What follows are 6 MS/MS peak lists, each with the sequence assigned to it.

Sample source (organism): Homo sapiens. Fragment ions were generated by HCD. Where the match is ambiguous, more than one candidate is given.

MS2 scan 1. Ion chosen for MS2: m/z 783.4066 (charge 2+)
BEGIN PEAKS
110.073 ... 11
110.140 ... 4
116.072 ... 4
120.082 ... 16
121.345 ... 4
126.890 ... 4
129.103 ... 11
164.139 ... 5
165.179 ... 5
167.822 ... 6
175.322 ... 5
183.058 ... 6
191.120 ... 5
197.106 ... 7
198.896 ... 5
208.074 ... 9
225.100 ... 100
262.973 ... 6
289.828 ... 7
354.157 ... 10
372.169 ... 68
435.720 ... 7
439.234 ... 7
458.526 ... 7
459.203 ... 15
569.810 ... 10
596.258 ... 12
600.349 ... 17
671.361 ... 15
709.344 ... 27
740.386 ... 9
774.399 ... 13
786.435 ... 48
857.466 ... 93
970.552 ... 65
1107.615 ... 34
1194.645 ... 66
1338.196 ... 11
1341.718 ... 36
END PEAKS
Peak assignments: 110.073 = imm(H), 120.082 = imm(F), 197.106 = a2, 225.100 = b2, 354.157 = b3-H2O, 372.169 = b3, 459.203 = b4, 596.258 = b5, 600.349 = y5, 671.361 = y11++, 709.344 = b6, 774.399 = parent-H2O++, 786.435 = y6, 857.466 = y7, 970.552 = y8, 1107.615 = y9, 1194.645 = y10, 1341.718 = y11
Candidate: SHFSHLAWINTPR (confidence 99%)
Chemical formula: C72H104N22O18
Intensity explained: 82%

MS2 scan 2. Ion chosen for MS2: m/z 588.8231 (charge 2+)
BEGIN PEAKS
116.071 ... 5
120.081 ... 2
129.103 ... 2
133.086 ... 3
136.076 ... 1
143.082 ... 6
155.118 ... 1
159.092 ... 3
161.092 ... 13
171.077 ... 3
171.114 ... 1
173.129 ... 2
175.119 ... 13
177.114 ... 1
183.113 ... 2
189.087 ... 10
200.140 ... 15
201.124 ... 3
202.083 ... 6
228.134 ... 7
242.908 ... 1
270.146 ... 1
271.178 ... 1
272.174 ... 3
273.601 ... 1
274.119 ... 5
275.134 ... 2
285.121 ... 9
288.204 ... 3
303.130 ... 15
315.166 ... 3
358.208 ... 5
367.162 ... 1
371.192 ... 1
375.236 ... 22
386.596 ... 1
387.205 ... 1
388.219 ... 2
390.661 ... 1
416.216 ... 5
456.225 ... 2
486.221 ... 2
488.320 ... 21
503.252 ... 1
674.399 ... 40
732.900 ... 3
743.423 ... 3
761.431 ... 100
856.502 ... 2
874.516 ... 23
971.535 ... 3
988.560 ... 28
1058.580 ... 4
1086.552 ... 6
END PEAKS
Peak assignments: 159.092 = imm(W), 161.092 = a2, 171.077 = b2-H2O, 173.129 = int LS-CO, 175.119 = y1, 183.113 = int LS-H2O, 189.087 = b2, 200.140 = int NL-CO, 201.124 = int LS, 202.083 = int SN, 228.134 = int NL, 271.178 = y2-NH3, 274.119 = int SW, 275.134 = a3, 285.121 = b3-H2O, 288.204 = y2, 303.130 = b3, 315.166 = int SNL, 358.208 = y3-NH3, 375.236 = y3, 387.205 = int LSW, 388.219 = a4, 416.216 = b4, 486.221 = b5-NH3, 488.320 = y4, 503.252 = b5, 674.399 = y5, 743.423 = y6-H2O, 761.431 = y6, 856.502 = y7-H2O, 874.516 = y7, 971.535 = y8-NH3, 988.560 = y8
Candidate: TSNLSWISIR (confidence 99%)
Chemical formula: C52H85N15O16
Intensity explained: 88%

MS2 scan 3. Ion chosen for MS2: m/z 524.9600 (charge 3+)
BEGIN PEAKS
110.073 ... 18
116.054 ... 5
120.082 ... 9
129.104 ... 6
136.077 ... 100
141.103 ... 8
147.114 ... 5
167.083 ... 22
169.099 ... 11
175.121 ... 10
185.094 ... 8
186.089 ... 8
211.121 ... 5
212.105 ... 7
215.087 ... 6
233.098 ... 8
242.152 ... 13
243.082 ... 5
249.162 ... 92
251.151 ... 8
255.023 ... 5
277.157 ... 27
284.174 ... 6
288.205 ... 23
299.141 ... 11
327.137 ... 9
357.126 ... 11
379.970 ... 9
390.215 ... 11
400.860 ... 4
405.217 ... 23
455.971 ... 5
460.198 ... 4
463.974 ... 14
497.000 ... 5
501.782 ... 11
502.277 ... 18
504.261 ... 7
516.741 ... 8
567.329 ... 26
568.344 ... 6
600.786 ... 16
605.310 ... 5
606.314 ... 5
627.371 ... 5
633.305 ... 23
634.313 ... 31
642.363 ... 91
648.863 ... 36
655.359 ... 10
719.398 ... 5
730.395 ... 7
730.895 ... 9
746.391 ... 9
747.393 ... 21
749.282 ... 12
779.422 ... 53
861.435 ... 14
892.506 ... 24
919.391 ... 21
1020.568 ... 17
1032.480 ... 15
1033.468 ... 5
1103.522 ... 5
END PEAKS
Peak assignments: 110.073 = imm(H), 136.077 = imm(Y), 175.121 = y1, 242.152 = int LQ, 249.162 = a2, 251.151 = int IH, 277.157 = b2, 288.205 = y2, 299.141 = int YY-CO, 327.137 = int YY, 390.215 = y6++, 405.217 = int YLQ, 501.782 = y8-H2O++, 502.277 = y8-NH3++, 567.329 = y9++, 642.363 = y5, 648.863 = y10++, 730.395 = y11++, 730.895 = y11++ M+1, 779.422 = y6, 892.506 = y7, 1020.568 = y8
Candidate: LYYLQIHPQELR (confidence 99%)
Chemical formula: C74H113N19O19
Intensity explained: 61%

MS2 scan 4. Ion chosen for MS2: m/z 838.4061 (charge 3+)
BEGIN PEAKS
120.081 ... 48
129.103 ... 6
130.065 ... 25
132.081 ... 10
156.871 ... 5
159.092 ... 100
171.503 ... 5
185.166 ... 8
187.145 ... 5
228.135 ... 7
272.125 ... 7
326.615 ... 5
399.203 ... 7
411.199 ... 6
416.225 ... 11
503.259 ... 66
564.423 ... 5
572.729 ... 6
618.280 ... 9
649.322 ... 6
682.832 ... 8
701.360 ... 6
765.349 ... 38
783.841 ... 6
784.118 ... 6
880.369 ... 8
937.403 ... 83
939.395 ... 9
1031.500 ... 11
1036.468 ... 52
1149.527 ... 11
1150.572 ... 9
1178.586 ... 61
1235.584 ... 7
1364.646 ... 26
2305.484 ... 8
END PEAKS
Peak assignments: 120.081 = imm(F), 159.092 = imm(W), 272.125 = int VGD, 399.203 = y4-NH3, 416.225 = y4, 503.259 = y5, 618.280 = y6, 682.832 = b11++, 765.349 = y7, 880.369 = y8, 937.403 = y9, 1031.500 = b9, 1036.468 = y10, 1178.586 = b10, 1364.646 = b11
Candidate: DDSFIRPVTFWIVGDFDSPSGR (confidence 90%)
Chemical formula: C115H165N29O35
Intensity explained: 77%

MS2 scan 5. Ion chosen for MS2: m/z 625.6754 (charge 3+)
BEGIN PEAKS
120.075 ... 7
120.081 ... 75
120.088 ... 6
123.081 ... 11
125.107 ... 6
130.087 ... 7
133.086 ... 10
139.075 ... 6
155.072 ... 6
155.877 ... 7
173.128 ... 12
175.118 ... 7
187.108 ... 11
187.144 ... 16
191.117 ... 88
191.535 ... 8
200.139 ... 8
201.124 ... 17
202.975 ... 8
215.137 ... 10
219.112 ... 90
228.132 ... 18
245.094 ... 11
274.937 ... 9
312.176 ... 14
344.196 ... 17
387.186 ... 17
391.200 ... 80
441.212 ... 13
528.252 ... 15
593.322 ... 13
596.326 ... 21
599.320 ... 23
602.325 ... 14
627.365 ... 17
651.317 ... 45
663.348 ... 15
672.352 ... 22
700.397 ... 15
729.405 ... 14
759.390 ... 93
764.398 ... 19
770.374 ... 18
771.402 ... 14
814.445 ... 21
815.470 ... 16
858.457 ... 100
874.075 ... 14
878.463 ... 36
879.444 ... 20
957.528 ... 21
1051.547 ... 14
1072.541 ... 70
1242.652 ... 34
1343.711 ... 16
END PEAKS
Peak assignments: 120.081 = imm(F), 173.128 = int VT-CO, 175.118 = y1, 187.144 = int TL-CO, 191.117 = a2, 201.124 = int VT, 215.137 = int TL, 219.112 = b2, 312.176 = y2, 387.186 = int TGLD, 593.322 = y10++, 596.326 = y5, 663.348 = y12-H2O++, 672.352 = y12++, 759.390 = y6, 858.457 = y7, 957.528 = y8, 1072.541 = y9, 1242.652 = y11, 1343.711 = y12
Candidate: AFVTLTGLDVVYNAVHR (confidence 99%)
Chemical formula: C86H135N23O24
Intensity explained: 57%

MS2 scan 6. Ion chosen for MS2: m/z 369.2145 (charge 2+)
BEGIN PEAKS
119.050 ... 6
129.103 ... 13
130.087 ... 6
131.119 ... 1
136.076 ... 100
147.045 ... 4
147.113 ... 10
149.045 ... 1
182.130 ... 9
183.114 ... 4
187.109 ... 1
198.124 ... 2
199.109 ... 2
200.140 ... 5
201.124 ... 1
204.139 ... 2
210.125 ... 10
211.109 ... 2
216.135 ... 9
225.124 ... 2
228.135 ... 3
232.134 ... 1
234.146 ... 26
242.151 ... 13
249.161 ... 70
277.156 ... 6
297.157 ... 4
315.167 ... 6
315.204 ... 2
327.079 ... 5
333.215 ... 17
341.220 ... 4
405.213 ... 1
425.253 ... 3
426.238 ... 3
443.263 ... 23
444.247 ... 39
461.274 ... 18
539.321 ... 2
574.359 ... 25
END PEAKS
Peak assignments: 129.103 = y1-H2O, 130.087 = y1-NH3, 136.076 = imm(Y), 147.113 = y1, 187.109 = int VS, 200.140 = int QV-CO, 216.135 = y2-H2O, 228.135 = int QV, 234.146 = y2, 242.151 = int LQ, 249.161 = a2, 277.156 = b2, 297.157 = int QVS-H2O, 315.167 = int QVS, 315.204 = y3-H2O, 333.215 = y3, 341.220 = int LQV, 405.213 = b3, 443.263 = y4-H2O, 444.247 = y4-NH3, 461.274 = y4, 574.359 = y5
Candidate: YLQVSK (confidence 99%)
Chemical formula: C34H56N8O10
Intensity explained: 87%